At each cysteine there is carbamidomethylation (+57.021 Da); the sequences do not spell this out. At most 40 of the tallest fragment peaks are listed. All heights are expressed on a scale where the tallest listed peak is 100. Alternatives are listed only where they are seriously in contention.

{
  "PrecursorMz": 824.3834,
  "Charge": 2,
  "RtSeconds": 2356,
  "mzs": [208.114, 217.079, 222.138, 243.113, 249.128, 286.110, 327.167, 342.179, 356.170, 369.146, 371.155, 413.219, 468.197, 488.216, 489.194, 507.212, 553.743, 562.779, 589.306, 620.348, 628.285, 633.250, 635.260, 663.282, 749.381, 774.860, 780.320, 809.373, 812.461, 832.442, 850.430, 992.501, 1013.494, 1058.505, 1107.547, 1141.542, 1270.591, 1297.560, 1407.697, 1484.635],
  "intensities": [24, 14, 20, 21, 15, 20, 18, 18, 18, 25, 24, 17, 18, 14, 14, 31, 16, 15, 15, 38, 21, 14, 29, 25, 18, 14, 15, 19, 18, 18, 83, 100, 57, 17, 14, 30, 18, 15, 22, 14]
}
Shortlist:
- TFEEQYTESCIIK (prob. 99%)
Molecular formula: C72H110N16O26S
Calculated monoisotopic mass: 1646.7498 Da
Mass error: +1.5 ppm
Share of listed intensity explained: 39%
Backbone bonds with an ion: 7 of 12
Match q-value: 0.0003
Source protein: Mitochondrial NADH:ubiquinone oxidoreductase 32 kDa subunit (Gclp1, Q6S7R7)
Residues: 270-282
Interpreted peaks: b(2) = 249.128, b(4)-H2O = 489.194, b(4) = 507.212, y(9)-NH3²⁺ = 562.779, y(5) = 620.348, b(5) = 635.260, y(6) = 749.381, b(6)-H2O = 780.320, y(7) = 850.430, y(8) = 1013.494, y(9) = 1141.542, y(10) = 1270.591, b(12)-NH3 = 1484.635

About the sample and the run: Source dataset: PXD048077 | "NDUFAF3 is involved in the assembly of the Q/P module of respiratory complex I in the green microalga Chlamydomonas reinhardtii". Sample organism: Chlamydomonas reinhardtii. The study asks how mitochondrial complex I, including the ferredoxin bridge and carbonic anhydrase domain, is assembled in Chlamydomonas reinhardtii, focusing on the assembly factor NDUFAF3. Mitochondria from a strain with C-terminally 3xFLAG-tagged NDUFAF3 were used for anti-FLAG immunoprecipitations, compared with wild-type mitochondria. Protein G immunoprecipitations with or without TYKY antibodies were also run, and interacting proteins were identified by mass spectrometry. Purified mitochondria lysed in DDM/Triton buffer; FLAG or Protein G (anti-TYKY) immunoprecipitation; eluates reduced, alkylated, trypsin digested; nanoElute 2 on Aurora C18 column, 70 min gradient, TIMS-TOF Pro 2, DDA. Sample conditions: material: purified mitochondria; extract: immunoprecipitation eluate. The proteins were cleaved with trypsin. Run on Q Exactive.